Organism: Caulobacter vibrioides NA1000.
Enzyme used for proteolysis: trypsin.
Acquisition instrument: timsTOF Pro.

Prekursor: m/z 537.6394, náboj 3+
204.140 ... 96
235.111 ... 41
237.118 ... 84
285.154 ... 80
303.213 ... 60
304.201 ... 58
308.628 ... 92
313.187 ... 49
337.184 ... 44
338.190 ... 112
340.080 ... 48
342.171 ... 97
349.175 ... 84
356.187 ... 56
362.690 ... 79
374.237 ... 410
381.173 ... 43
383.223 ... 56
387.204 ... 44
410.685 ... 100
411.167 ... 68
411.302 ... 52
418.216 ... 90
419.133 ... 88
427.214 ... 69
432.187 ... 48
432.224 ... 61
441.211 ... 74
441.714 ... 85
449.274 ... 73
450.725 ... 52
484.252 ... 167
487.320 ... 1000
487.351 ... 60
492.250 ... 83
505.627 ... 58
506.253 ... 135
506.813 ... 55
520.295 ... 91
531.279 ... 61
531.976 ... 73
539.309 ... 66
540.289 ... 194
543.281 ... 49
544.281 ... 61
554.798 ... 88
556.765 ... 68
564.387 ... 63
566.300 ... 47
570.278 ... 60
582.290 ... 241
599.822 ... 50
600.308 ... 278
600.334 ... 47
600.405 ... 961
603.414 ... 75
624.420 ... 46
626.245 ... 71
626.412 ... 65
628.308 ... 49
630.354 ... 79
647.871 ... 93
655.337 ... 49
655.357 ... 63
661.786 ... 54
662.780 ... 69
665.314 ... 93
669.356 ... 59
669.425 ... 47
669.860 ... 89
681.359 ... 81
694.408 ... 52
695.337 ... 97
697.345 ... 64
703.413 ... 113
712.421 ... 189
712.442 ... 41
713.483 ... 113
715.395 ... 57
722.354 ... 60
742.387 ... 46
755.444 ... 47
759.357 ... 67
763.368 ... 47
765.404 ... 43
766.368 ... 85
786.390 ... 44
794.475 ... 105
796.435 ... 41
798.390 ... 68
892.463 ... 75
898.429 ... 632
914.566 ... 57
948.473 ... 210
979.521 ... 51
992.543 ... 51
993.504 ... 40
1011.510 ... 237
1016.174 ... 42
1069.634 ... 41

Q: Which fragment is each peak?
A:
- 313.187: int(SKP)
- 349.175: b7++
- 374.237: y4
- 381.173: int(PEGP)
- 441.211: b9-NH3++
- 449.274: y9-NH3++
- 487.320: y5
- 506.253: b10++
- 531.976: p-NH3+++
- 543.281: b5
- 582.290: b6-H2O
- 600.308: b6
- 600.405: y6
- 647.871: y13++
- 669.356: a7
- 697.345: b7
- 703.413: y14-NH3++
- 713.483: y7
- 755.444: y15++
- 766.368: b8-H2O
- 898.429: b9
- 914.566: y9
- 993.504: b10-H2O
- 1011.510: b10

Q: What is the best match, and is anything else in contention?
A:
- TSKPEGPSNIILAVGK (near certain, 99%)

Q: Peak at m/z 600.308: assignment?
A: That peak, m/z 600.308, is b6: the first 6 residues (TSKPEG), charge 1+.

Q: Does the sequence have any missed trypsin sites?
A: No missed cleavages.